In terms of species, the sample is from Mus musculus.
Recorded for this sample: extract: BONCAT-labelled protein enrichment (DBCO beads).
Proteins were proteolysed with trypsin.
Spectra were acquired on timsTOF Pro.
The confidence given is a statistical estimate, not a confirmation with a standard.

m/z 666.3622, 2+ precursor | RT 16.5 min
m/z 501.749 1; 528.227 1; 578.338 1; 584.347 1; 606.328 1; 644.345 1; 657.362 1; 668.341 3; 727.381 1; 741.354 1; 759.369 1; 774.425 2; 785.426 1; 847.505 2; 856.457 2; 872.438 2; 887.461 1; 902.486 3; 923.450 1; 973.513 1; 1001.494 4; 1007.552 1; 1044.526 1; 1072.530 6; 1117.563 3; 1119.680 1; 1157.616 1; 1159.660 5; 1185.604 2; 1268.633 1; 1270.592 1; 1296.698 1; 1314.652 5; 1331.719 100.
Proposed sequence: GDTDRLTLEALK
Chance of being right: 90%
Molecular formula: C56H98N16O21 | Error: +0.5 ppm | Backbone bonds with an ion: 6 of 11 | Taxon: Mus musculus | Measured neutral mass: 1330.710 Da
Assignments: 1159.66 y10 | 759.37 b7 | 872.44 b8 | 1001.49 b9 | 1072.53 b10 | 1185.60 b11 | 741.35 b7-H2O | 1044.53 a10 | 1157.62 a11 | 657.36 parent-H2O²⁺ | 1331.72 parent